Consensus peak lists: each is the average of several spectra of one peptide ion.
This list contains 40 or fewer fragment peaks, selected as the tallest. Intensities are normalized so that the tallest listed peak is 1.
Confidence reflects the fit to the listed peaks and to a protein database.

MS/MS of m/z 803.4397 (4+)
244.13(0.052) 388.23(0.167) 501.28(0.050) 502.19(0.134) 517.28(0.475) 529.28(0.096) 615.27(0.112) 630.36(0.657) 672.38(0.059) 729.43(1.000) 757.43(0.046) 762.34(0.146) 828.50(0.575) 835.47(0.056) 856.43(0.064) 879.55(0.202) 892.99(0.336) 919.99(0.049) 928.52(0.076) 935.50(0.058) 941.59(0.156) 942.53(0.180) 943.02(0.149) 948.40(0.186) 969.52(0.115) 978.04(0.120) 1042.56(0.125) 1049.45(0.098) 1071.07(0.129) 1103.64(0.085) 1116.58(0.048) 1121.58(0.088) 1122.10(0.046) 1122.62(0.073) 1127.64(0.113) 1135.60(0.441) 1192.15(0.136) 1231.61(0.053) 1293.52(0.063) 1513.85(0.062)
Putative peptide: LSNPVRLVKDYLDGVDVAEGELVVLENVR
Confidence: firm, 99%
Mods: none
Calculated monoisotopic mass: 3209.7296 Da
Share of listed intensity explained: 71%
Source protein: Phosphoglycerate kinase (pgk, P0A799)
Position in protein: 85-113
Interpreted peaks: y3 (388.23) | y4 (517.28) | y5 (630.36) | y6 (729.43) | y7 (828.50) | y8 (941.59) | b8 (879.55) | b13 (1513.85) | b13++ (757.43) | b15++ (835.47) | b16++ (892.99) | b18++ (978.04) | b19++ (1042.56) | b20++ (1071.07) | b21++ (1135.60) | b22++ (1192.15) | b18-NH3++ (969.52) | internal KD (244.13)

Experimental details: Sample from Escherichia coli. The fragmentation method was HCD.